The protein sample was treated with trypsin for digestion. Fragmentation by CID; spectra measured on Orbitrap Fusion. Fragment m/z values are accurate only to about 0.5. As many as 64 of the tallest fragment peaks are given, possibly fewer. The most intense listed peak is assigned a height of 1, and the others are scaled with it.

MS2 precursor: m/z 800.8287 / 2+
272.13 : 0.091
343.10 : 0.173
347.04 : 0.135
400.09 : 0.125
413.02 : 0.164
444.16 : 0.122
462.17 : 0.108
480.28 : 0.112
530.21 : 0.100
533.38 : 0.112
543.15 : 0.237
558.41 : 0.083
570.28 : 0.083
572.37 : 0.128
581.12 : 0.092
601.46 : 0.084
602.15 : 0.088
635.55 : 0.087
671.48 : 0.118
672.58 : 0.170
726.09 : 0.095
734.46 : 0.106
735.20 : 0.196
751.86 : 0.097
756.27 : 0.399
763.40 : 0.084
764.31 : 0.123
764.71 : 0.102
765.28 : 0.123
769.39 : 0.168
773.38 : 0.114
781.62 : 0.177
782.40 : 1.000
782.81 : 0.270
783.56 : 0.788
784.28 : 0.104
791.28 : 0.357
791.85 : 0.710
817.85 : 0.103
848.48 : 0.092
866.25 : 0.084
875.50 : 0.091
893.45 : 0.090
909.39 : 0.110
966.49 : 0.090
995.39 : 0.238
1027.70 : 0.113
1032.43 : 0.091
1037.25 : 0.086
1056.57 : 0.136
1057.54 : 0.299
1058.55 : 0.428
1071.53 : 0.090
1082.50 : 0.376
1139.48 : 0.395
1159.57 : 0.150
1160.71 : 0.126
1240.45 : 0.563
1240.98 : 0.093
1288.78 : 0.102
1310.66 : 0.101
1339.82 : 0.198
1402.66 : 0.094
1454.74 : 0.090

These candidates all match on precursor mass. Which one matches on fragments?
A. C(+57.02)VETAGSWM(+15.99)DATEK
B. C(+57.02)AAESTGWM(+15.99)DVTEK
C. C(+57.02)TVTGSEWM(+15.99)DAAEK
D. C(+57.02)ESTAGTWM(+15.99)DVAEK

C
Matched b and y ions: 2 for A, 2 for B, 12 for C and 4 for D.

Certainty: 0.99
Identified fragments: y3 at 347.04, y5 at 533.38, y7 at 866.25, y8 at 995.39, y9 at 1082.50, y10 at 1139.48, y10++ at 570.28, y11 at 1240.45, b4 at 462.17, b7 at 735.20, b3-H2O at 343.10, b4-H2O at 444.16, precursor-H2O++ at 791.85